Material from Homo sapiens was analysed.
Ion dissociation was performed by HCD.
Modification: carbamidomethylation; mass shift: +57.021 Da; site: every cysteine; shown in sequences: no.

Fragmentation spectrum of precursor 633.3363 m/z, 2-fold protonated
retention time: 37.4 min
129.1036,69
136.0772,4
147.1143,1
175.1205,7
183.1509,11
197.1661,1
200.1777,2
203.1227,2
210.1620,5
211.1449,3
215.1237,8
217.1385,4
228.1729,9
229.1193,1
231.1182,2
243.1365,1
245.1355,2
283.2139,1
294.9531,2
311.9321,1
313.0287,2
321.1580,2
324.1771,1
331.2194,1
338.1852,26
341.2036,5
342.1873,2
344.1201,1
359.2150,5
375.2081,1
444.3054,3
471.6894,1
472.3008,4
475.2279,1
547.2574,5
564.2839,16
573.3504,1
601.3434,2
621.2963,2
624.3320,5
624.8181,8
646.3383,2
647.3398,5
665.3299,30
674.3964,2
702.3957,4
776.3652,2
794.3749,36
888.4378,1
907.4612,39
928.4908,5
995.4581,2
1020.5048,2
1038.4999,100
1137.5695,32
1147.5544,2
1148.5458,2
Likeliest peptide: KVMLETPEYR
Conf.: 0.99
Elemental formula: C56H92N14O17S
Calculated mass: 1264.6486 Da
Precursor mass error: +7.5 ppm
Explained intensity: 76%
Protein's organism: Homo sapiens
Order not shown by the fragments: P7-E8
Identified fragments: y8 = 1038.4999, y7 = 907.4612, y6 = 794.3749, y9 = 1137.5695, y5 = 665.3299, y2 = 338.1852, y4 = 564.2839, b2 = 228.1729, prec-NH3^2 = 624.8181, y1 = 175.1205, b3 = 359.2150, b3-H2O = 341.2036, b8 = 928.4908, b2-H2O = 210.1620, y4-NH3 = 547.2574, prec-H2O^2 = 624.3320, internal-ML-CO = 217.1385, b6 = 702.3957, imm Y = 136.0772, b4 = 472.3008, b2-NH3 = 211.1449, a4 = 444.3054, a2 = 200.1777, y6-H2O = 776.3652, b5 = 601.3434, internal-VM = 231.1182, y2-NH3 = 321.1580, a6 = 674.3964, internal-VM-CO = 203.1227, internal-ML = 245.1355, b3-NH3 = 342.1873, a3 = 331.2194, a5 = 573.3504, internal-MLET = 475.2279, internal-LE = 243.1365